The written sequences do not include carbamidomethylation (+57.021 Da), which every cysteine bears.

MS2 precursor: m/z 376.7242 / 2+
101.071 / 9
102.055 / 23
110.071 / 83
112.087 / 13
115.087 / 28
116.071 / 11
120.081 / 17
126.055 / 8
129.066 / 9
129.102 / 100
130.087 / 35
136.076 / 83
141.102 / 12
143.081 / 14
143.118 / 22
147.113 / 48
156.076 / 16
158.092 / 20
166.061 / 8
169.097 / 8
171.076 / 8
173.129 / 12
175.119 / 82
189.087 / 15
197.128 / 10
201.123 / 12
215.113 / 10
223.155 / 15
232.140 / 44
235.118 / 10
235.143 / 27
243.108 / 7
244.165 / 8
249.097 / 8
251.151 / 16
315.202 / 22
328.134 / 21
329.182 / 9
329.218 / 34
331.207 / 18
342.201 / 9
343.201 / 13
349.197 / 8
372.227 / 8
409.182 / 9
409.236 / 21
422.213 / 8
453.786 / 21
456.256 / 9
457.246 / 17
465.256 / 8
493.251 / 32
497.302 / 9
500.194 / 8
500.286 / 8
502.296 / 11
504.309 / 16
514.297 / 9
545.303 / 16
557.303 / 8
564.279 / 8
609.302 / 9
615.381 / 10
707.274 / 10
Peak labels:
| m/z | ion |
|---|---|
| 110.071 | imm. H |
| 129.102 | y1-18 |
| 130.087 | y1-17 |
| 147.113 | y1 |
| 223.155 | a2 |
| 243.108 | int(GNA) |
| 251.151 | b2 |
| 422.213 | b4 |
| 465.256 | a5 |
| 493.251 | b5 |
| 502.296 | y5 |
| 615.381 | y6 |
Ranked matches:
1. HLGNAIK	almost certain
Modified residues: none | Formula: C33H57N11O9 | Calculated monoisotopic mass: 751.4341 Da | Bonds covered: 5 of 6 | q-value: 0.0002 | Protein match: Nuclear pore complex protein Nup88 (Nup88, Q8CEC0) | Location: 686-692 | Precursor neutral mass: 751.434 Da | Order not fixed by the main ion series: G3-N4

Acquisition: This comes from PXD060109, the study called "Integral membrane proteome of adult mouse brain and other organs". Sample from Mus musculus. The sample: genotype: wild type; material: lung; extract: integral membrane fraction (carbonate-extracted); time: adult. Digested with trypsin.